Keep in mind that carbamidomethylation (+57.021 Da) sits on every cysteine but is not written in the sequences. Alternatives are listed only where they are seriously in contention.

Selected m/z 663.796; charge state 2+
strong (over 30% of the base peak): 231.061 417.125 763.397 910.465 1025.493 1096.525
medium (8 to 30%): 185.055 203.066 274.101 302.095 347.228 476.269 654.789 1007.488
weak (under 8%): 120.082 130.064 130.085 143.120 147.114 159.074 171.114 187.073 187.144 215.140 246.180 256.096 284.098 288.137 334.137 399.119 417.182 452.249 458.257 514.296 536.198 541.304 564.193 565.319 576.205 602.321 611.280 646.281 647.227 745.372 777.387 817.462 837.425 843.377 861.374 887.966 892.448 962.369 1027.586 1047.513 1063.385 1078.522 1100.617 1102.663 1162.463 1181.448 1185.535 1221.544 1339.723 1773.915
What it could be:
  DDADFTWETVK (0.99)
Elemental formula: C59H83N13O22; Calculated monoisotopic mass: 1325.5776 Da; Explained intensity: 82%; Cleavages seen: 8 of 10; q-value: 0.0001
Explained peaks:
120.082 → imm F
130.085 → y1-NH3
147.114 → y1
187.073 → int. DA
203.066 → a2
231.061 → b2
246.180 → y2
274.101 → a3
302.095 → b3
334.137 → int. ADF
347.228 → y3
399.119 → b4-H2O
417.125 → b4
458.257 → y4-H2O
476.269 → y4
536.198 → a5
564.193 → b5
647.227 → b6-H2O
654.789 → precursor-H2O^2
763.397 → y6
892.448 → y7-H2O
910.465 → y7
1007.488 → y8-H2O
1025.493 → y8
1078.522 → y9-H2O
1096.525 → y9
1162.463 → b10-H2O

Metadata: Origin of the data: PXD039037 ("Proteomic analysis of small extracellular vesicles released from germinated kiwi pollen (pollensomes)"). The sample analysed here came from Actinidia chinensis. Digestion: trypsin. Instrument used: TripleTOF 6600.